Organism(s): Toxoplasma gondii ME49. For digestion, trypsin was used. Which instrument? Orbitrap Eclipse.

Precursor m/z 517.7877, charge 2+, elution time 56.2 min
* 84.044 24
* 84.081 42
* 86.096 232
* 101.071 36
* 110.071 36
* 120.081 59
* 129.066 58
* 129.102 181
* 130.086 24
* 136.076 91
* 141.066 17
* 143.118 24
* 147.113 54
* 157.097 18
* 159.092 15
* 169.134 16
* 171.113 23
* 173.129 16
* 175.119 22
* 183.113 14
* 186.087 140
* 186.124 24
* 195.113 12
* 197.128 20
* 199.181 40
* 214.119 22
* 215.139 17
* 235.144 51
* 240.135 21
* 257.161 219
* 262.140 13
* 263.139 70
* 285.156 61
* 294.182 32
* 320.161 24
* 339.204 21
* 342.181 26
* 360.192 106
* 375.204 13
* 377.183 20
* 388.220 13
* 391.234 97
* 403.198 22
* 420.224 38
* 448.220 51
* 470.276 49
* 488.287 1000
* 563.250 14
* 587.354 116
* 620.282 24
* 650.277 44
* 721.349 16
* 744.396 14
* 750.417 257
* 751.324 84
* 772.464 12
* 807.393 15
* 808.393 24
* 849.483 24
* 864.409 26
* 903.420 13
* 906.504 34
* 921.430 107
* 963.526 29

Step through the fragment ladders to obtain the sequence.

The uncharged mass of the precursor at m/z 517.7877 (2+) is 1033.561 Da.

y series (read from the C-terminus; start 19.018, water plus a proton):
y1 147.113: +128.095 = K
y2 294.182: +147.069 = F
y3 391.234: +97.052 = P
y4 488.287: +97.053 = P
y5 587.354: +99.067 = V
y6 750.417: +163.063 = Y
y7 849.483: +99.066 = V
y8 906.504: +57.021 = G
y9 963.526: +57.022 = G
Spacing between the final y ion and MH+: 71.04 = A

The b ladder begins at 1.007 (a proton) and is read from the N-terminus:
b? 129.066: +128.059 = possibly Q, or A + G (order not shown)
b? 186.087: +57.021 = G
b? 285.156: +99.069 = V
b? 448.220: +163.064 = Y

We match the spectrum to AGGVYVPPFK, calculated mass 1033.560 Da.

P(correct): 99%
Peaks accounted for:
84.08,imm. K-NH3
101.07,a_2
120.08,imm. F
129.07,b_2
129.10,y_1-H2O
130.09,y_1-NH3
136.08,imm. Y
147.11,y_1
157.10,internal GV
169.13,internal VP-CO
186.09,b_3
195.11,internal PP
197.13,internal VP
214.12,internal GGV
235.14,internal VY-CO
257.16,a_4
263.14,internal VY
285.16,b_4
294.18,y_2
320.16,internal GVY
342.18,internal PPF
360.19,internal YVP
377.18,internal GGVY
391.23,y_3
420.22,a_5
448.22,b_5
470.28,y_4-H2O
488.29,y_4
587.35,y_5
750.42,y_6
849.48,y_7
906.50,y_8
963.53,y_9